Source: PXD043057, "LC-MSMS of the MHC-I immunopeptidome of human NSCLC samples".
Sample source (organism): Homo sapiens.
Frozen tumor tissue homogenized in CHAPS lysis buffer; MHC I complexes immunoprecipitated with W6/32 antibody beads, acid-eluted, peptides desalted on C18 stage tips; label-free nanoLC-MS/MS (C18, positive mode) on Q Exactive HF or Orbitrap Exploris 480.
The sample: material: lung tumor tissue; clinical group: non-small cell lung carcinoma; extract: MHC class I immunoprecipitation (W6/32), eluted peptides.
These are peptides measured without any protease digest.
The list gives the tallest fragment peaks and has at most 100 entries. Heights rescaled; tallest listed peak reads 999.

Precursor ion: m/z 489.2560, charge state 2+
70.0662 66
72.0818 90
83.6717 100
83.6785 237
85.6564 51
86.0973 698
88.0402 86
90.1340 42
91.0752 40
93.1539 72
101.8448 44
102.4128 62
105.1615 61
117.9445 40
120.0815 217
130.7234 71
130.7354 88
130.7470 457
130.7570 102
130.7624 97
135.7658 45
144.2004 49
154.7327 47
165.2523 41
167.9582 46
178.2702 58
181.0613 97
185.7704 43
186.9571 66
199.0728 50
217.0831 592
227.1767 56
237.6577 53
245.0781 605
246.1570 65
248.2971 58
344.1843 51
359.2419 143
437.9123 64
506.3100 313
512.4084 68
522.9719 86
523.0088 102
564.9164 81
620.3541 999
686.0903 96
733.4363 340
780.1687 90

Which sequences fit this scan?
DEINFLRA [firm, 99%]

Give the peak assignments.
620.3541 y(5), 86.0973 Imm-L/I, 245.0781 b(2), 217.0831 a(2), 733.4363 y(6), 506.3100 y(4), 120.0815 Imm-F, 359.2419 y(3), 88.0402 a(1), 246.1570 y(2)

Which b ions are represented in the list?
b2.